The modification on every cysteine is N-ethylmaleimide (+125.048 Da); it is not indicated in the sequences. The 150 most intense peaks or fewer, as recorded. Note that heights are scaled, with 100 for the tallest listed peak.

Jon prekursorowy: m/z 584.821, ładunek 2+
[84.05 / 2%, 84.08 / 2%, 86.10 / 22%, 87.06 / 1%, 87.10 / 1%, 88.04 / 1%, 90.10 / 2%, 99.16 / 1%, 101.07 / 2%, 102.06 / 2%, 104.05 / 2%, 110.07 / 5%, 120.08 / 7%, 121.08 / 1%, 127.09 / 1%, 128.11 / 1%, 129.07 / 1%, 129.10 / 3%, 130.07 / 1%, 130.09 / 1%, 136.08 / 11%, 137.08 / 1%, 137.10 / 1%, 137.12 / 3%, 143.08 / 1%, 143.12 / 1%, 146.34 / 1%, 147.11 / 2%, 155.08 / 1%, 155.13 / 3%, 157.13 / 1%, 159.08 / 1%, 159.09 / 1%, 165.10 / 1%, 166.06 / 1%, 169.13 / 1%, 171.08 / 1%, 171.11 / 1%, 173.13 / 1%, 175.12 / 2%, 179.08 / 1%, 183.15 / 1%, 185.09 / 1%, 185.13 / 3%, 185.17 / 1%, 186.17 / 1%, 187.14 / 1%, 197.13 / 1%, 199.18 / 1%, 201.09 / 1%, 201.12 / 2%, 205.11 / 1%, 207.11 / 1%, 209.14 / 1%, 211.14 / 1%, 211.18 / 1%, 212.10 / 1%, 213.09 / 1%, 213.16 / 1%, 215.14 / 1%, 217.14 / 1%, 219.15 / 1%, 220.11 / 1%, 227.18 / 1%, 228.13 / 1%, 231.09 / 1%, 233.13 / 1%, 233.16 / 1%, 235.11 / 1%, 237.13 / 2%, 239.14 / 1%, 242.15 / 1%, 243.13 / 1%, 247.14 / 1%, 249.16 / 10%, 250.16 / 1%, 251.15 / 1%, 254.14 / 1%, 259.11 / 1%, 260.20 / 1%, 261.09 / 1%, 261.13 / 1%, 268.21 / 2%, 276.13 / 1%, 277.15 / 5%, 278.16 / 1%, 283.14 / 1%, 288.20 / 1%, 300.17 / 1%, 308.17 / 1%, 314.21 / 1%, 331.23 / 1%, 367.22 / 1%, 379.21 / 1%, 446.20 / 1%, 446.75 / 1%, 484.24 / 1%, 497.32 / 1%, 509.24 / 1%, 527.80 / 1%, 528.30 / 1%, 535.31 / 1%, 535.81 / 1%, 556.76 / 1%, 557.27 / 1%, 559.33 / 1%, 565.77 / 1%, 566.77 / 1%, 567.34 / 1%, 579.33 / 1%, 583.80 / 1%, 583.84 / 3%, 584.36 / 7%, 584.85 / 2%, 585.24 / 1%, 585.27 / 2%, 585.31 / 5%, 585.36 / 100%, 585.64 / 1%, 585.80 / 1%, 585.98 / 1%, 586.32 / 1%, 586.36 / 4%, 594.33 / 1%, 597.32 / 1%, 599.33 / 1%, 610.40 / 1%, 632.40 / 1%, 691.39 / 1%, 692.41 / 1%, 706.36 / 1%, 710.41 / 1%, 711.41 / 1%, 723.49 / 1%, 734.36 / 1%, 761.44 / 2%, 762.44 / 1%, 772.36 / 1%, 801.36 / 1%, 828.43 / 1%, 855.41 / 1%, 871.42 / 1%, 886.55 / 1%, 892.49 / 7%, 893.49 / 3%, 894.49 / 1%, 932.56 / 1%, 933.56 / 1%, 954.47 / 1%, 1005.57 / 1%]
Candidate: YLMETSLAIK
Confidence in the match: 0.99
Other contenders: nothing close
Elemental formula: C53H89N11O16S; Monoisotopic mass: 1167.6209 Da; Explained intensity: 30%; Neutral mass: 1167.627 Da
Identified fragments: 84.05 is immonium E-H2O; 84.08 is immonium K-NH3; 86.10 is immonium L/I; 87.10 is immonium L/I 13C; 102.06 is immonium E; 104.05 is immonium M; 129.10 is y1-H2O; 130.09 is y1-NH3; 136.08 is immonium Y; 137.08 is immonium Y 13C; 147.11 is y1; 157.13 is internal LA-CO; 173.13 is internal SL-CO; 185.13 is internal LA; 201.12 is internal SL; 249.16 is a2; 250.16 is a2 13C; 260.20 is y2; 261.09 is internal ME; 277.15 is b2; 278.16 is b2 13C; 314.21 is y3-NH3; 331.23 is y3; 446.75 is y8^2+; 632.40 is y6; 761.44 is y7; 762.44 is y7 13C; 892.49 is y8; 893.49 is y8 13C; 894.49 is y8 13C2; 1005.57 is y9

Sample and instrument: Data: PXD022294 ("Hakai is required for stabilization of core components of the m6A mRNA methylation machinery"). Organism of origin: Drosophila melanogaster. Cleaved with trypsin. MS2 spectra: HCD, acquired on Q Exactive Plus.